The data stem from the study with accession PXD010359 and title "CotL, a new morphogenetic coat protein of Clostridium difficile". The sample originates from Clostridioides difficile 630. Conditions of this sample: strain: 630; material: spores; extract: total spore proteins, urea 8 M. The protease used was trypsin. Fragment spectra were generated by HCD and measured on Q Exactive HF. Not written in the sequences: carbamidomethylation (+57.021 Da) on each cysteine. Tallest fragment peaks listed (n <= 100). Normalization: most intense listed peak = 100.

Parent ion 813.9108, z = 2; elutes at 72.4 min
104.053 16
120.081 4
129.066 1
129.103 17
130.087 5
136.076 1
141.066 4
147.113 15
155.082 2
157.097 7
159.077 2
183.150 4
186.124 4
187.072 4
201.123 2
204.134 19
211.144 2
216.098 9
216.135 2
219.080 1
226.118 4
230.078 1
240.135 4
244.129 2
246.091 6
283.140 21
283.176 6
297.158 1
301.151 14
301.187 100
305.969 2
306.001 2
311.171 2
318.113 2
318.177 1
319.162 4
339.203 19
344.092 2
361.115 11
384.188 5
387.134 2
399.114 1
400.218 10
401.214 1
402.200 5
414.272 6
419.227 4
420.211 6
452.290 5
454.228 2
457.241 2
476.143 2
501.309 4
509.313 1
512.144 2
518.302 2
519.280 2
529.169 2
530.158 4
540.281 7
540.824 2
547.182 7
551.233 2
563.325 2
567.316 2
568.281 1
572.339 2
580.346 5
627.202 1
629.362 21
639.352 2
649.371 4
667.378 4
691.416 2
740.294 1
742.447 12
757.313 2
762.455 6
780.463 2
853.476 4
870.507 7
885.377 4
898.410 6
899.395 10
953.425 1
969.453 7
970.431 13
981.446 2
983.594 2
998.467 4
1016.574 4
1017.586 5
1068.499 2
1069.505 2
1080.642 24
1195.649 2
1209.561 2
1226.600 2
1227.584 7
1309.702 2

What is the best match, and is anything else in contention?
ADMNDPLQIGASIPGK, probability 99%

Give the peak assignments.
y1	147.113
y2	204.134
y3	301.187
y4	414.272
y5	501.309
y6	572.339
y7	629.362
y8	742.447
y9	870.507
y10	983.594
y11	1080.642
y11(2+)	540.824
y13	1309.702
b2	187.072
b3	318.113
b5	547.182
b7	757.313
b8	885.377
b9	998.467
y1-H2O	129.103
y1-NH3	130.087
y2-H2O	186.124
y3-H2O	283.176
y9-NH3	853.476
b5-H2O	529.169
b5-NH3	530.158
b6-NH3	627.202
b7-NH3	740.294
b9-NH3	981.446
a2	159.077
internal GA	129.066
internal PG	155.082
internal PL-CO	183.150
internal SI	201.123
internal PL	211.144
internal GAS	216.098
internal ND	230.078
internal MN	246.091
internal PLQ	339.203
internal DMN	361.115
internal PLQI	452.290
internal DPLQ	454.228
internal DMND	476.143
internal PLQIGA	580.346
M immonium	104.053

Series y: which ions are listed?
y1, y2, y3, y4, y5, y6, y7, y8, y9, y10, y11 and y13.

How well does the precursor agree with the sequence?
Theoretical m/z = 813.9114, thus error = -0.8 ppm.

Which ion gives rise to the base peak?
That's y3 at m/z 301.187, in other words the last 3 residues (PGK), charge 1+.

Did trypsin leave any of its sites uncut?
No, none.